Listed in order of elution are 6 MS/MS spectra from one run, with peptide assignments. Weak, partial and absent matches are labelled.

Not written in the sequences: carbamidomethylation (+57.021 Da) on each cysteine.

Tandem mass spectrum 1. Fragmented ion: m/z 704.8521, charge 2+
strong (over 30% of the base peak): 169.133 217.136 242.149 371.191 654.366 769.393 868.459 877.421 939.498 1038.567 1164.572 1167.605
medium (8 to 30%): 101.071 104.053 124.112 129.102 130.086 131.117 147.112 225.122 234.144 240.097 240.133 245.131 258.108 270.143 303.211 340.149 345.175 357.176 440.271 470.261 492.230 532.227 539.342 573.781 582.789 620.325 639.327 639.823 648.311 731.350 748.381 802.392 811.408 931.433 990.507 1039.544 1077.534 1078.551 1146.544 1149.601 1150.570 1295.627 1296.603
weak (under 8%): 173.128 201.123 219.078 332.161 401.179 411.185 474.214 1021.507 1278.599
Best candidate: IMSSLEQKEESK 99%
Species: Mytilus edulis
Peak identities: 147.112 = y1, 234.144 = y2, 492.230 = y4, 620.325 = y5, 748.381 = y6, 877.421 = y7, 990.507 = y8, 1077.534 = y9, 1164.572 = y10, 582.789 = y10++, 1295.627 = y11, 648.311 = y11++, 245.131 = b2, 332.161 = b3, 129.102 = y1-H2O, 130.086 = y1-NH3, 345.175 = y3-H2O, 474.214 = y4-H2O, 731.350 = y6-NH3, 573.781 = y10-H2O++, 1278.599 = y11-NH3, 401.179 = b4-H2O, 217.136 = a2, 371.191 = internal LEQ, 101.071 = Imm-Q, 104.053 = Imm-M

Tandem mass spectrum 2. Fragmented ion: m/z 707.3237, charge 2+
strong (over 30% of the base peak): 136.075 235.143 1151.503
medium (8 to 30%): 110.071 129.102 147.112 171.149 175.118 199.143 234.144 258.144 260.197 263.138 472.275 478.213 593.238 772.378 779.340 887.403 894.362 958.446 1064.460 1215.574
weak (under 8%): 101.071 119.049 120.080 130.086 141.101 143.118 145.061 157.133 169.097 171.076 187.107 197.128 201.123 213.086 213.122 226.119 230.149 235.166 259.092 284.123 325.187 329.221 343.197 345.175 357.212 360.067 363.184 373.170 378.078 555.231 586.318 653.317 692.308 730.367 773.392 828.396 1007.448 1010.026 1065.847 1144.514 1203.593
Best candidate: YVSGIDSVDDESK 99%
Species: Mytilus edulis
Peak identities: 147.112 = y1, 234.144 = y2, 363.184 = y3, 478.213 = y4, 593.238 = y5, 692.308 = y6, 779.340 = y7, 894.362 = y8, 1007.448 = y9, 1064.460 = y10, 1151.503 = y11, 263.138 = b2, 129.102 = y1-H2O, 130.086 = y1-NH3, 345.175 = y3-H2O, 235.143 = a2, 145.061 = internal SG, 169.097 = internal VS-H2O, 187.107 = internal VS, 258.144 = internal SGI, 357.212 = internal VSGI, 373.170 = internal SGID, 136.075 = Imm-Y

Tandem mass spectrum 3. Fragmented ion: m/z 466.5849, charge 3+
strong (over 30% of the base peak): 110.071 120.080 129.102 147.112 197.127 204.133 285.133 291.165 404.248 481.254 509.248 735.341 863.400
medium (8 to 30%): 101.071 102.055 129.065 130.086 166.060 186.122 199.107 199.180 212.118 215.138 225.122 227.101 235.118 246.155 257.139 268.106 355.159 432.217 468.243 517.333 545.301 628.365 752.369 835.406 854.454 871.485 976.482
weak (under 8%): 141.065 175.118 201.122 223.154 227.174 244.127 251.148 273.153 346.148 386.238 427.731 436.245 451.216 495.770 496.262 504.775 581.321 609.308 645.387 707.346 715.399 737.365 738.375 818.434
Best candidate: ELFHPEQLISGK 99%
Species: Mytilus edulis
Peak identities: 147.112 = y1, 204.133 = y2, 291.165 = y3, 404.248 = y4, 517.333 = y5, 645.387 = y6, 871.485 = y8, 436.245 = y8++, 504.775 = y9++, 129.102 = y1-H2O, 130.086 = y1-NH3, 186.122 = y2-H2O, 273.153 = y3-H2O, 386.238 = y4-H2O, 628.365 = y6-NH3, 854.454 = y8-NH3, 427.731 = y8-NH3++, 495.770 = y9-H2O++, 496.262 = y9-NH3++, 225.122 = b2-H2O, 509.248 = b4-H2O, 735.341 = b6-H2O, 863.400 = b7-H2O, 976.482 = b8-H2O, 102.055 = a1, 215.138 = a2, 199.107 = internal PE-CO, 199.180 = internal LI-CO, 201.122 = internal IS, 227.101 = internal PE, 227.174 = internal LI, 235.118 = internal HP, 257.139 = internal FH-CO, 285.133 = internal FH, 355.159 = internal PEQ, 468.243 = internal PEQL, 101.071 = Imm-Q, 110.071 = Imm-H, 120.080 = Imm-F

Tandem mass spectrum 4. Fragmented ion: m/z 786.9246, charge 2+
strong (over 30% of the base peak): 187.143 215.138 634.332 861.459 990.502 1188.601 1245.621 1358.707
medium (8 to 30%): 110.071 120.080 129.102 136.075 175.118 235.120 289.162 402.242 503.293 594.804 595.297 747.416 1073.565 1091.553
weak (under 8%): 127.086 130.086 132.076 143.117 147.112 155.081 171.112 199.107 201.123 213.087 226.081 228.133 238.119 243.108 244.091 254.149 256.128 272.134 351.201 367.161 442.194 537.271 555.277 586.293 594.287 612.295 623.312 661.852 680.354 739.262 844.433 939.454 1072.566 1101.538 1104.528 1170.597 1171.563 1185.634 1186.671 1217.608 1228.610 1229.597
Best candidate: TILGPTENIMTINR 99%
Peak identities: 175.118 = y1, 289.162 = y2, 402.242 = y3, 503.293 = y4, 634.332 = y5, 747.416 = y6, 861.459 = y7, 990.502 = y8, 1091.553 = y9, 1188.601 = y10, 594.804 = y10++, 1245.621 = y11, 623.312 = y11++, 1358.707 = y12, 215.138 = b2, 272.134 = y2-NH3, 844.433 = y7-NH3, 537.271 = y9-H2O++, 1170.597 = y10-H2O, 586.293 = y10-NH3++, 187.143 = a2, 127.086 = internal GP-CO, 143.117 = internal LG-CO, 155.081 = internal GP, 171.112 = internal LG, 199.107 = internal PT, 226.081 = internal EN-H2O, 228.133 = internal NI, 238.119 = internal GPT-H2O, 244.091 = internal EN, 256.128 = internal GPT, 442.194 = internal PTEN, 555.277 = internal PTENI

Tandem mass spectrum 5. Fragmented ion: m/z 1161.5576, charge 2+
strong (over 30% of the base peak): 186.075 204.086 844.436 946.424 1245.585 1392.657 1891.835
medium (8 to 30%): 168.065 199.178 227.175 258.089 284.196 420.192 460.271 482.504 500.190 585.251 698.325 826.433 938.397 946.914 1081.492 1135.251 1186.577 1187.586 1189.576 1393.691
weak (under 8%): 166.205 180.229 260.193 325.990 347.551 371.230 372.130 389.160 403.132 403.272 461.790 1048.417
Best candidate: ILGFPCNQFGSQEPGTEAEIK 90%
Peak identities: 260.193 = y2, 460.271 = y4, 844.436 = y8, 1245.585 = y12, 1392.657 = y13, 1891.835 = y17, 946.424 = y17++, 227.175 = b2, 284.196 = b3, 371.230 = y3-H2O, 826.433 = y8-H2O, 199.178 = a2, 258.089 = internal PC, 372.130 = internal PCN, 500.190 = internal PCNQ, 585.251 = internal PGTEAE

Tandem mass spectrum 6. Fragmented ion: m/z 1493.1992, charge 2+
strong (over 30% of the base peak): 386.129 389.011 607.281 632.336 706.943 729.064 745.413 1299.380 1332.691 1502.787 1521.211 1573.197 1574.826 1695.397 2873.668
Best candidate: IYNLNDDM[+15.9949]ACSVAGITSDANVLTNELR 60%
Peak identities: 632.336 = y5, 745.413 = y6, 1332.691 = y12, 1502.787 = y14

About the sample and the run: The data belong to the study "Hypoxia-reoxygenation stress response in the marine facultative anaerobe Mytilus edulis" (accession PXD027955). The sample comes from Mytilus edulis. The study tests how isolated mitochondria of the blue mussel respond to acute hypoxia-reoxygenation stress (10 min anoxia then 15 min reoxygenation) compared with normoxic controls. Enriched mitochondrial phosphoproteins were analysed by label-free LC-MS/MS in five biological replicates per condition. Sample details: material: digestive gland mitochondria; extract: phosphoprotein enrichment; treatment: hypoxia-reoxygenation (10 min anoxia, 15 min reoxygenation). The digesting enzyme was trypsin. The spectra were recorded on Q Exactive.